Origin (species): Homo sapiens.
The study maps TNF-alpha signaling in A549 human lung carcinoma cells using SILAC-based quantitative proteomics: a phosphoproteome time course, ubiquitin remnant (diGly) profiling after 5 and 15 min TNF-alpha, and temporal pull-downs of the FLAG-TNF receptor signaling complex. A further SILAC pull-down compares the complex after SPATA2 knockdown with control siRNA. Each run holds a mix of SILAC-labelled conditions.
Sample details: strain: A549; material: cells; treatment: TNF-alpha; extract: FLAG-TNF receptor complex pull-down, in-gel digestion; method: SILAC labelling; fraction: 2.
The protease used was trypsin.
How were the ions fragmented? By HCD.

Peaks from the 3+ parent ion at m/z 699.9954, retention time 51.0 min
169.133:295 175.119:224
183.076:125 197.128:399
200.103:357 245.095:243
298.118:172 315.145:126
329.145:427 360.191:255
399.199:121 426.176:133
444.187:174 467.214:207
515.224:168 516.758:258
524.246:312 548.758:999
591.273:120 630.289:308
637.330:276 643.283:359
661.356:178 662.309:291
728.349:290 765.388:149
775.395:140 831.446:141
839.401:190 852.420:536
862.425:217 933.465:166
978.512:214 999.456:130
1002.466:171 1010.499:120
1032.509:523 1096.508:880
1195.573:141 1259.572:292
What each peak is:
* 548.758 = y(9)^2
* 1096.508 = y(9)
* 852.420 = y(7)
* 1032.509 = y(9)-64
* 329.145 = b(3)
* 197.128 = internal-PV
* 643.283 = b(5)
* 200.103 = b(2)
* 524.246 = y(4)
* 630.289 = y(10)^2
* 169.133 = internal-PV-28
* 1259.572 = y(10)
* 728.349 = y(12)^2
* 637.330 = y(5)
* 516.758 = y(9)-64^2
* 360.191 = internal-PVY
* 245.095 = internal-PM[Oxidation]
* 175.119 = y(1)
* 839.401 = b(7)
* 444.187 = internal-QEW
* 1002.466 = b(8)
* 515.224 = b(4)
* 765.388 = y(6)
* 1195.573 = y(10)-64
* 426.176 = internal-QEW-18
* 999.456 = y(8)
* 315.145 = internal-WQ
* 183.076 = b(2)-17
Putative peptide: AQEWQPVYPM[Oxidation]SQLSFDR
ID confidence: 99%
Theoretical neutral mass: 2096.9626 Da | Source protein: Tyrosine-protein kinase JAK1 (JAK1, P23458) | Location: 561-577